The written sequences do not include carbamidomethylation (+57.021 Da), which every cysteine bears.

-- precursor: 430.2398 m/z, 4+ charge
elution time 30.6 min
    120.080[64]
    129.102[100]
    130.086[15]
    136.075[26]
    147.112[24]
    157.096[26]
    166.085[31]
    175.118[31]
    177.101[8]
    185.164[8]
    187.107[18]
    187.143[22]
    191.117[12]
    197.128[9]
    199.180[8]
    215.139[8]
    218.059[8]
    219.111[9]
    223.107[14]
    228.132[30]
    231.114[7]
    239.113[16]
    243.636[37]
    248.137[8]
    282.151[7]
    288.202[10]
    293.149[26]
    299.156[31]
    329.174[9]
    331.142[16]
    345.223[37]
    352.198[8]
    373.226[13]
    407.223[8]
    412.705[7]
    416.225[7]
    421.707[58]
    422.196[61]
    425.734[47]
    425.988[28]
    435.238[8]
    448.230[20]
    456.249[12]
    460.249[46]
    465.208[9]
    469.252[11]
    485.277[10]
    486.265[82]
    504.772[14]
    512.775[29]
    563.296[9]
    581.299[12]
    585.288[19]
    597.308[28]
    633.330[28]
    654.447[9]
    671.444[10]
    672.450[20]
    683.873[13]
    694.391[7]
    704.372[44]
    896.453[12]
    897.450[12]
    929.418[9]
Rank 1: HTITQIKDAIHDGLR - 0.99
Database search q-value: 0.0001
Source protein: T-complex protein 1 subunit zeta (cct-6, P46550)
Protein positions: 386-400
Precursor neutral mass: 1716.930 Da
Residues whose order the peaks leave open: H1-T2, T4-Q5
Marked peaks:
    120.080[64] <unassigned>
    129.102[100] <unassigned>
    130.086[15] <unassigned>
    136.075[26] <unassigned>
    147.112[24] <unassigned>
    157.096[26] <unassigned>
    166.085[31] <unassigned>
    175.118[31] <y1>
    177.101[8] <unassigned>
    185.164[8] <unassigned>
    187.107[18] <unassigned>
    187.143[22] <unassigned>
    191.117[12] <unassigned>
    197.128[9] <unassigned>
    199.180[8] <unassigned>
    215.139[8] <unassigned>
    218.059[8] <unassigned>
    219.111[9] <unassigned>
    223.107[14] <unassigned>
    228.132[30] <unassigned>
    231.114[7] <unassigned>
    239.113[16] <b2>
    243.636[37] <unassigned>
    248.137[8] <unassigned>
    282.151[7] <b5-18^2>
    288.202[10] <y2>
    293.149[26] <unassigned>
    299.156[31] <y5^2>
    329.174[9] <unassigned>
    331.142[16] <unassigned>
    345.223[37] <y3>
    352.198[8] <b3>
    373.226[13] <unassigned>
    407.223[8] <unassigned>
    412.705[7] <unassigned>
    416.225[7] <unassigned>
    421.707[58] <unassigned>
    422.196[61] <unassigned>
    425.734[47] <p-18^4>
    425.988[28] <p-17^4>
    435.238[8] <b4-18>
    448.230[20] <unassigned>
    456.249[12] <y12^3>
    460.249[46] <y4>
    465.208[9] <unassigned>
    469.252[11] <b8^2>
    485.277[10] <unassigned>
    486.265[82] <unassigned>
    504.772[14] <b9^2>
    512.775[29] <y9^2>
    563.296[9] <b5-18>
    581.299[12] <b5>
    585.288[19] <unassigned>
    597.308[28] <y5>
    633.330[28] <unassigned>
    654.447[9] <unassigned>
    671.444[10] <unassigned>
    672.450[20] <unassigned>
    683.873[13] <y12^2>
    694.391[7] <b6>
    704.372[44] <unassigned>
    896.453[12] <y8>
    897.450[12] <y8 M+1>
    929.418[9] <unassigned>

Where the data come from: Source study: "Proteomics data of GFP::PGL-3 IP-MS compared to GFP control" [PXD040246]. The biological source of the sample is Caenorhabditis elegans. Recorded for this sample: material: embryos; treatment: heat stress (26 °C); extract: GFP-Trap immunoprecipitation. Protein cleavage by trypsin. Acquisition details: instrument Orbitrap Exploris 480, fragmentation HCD.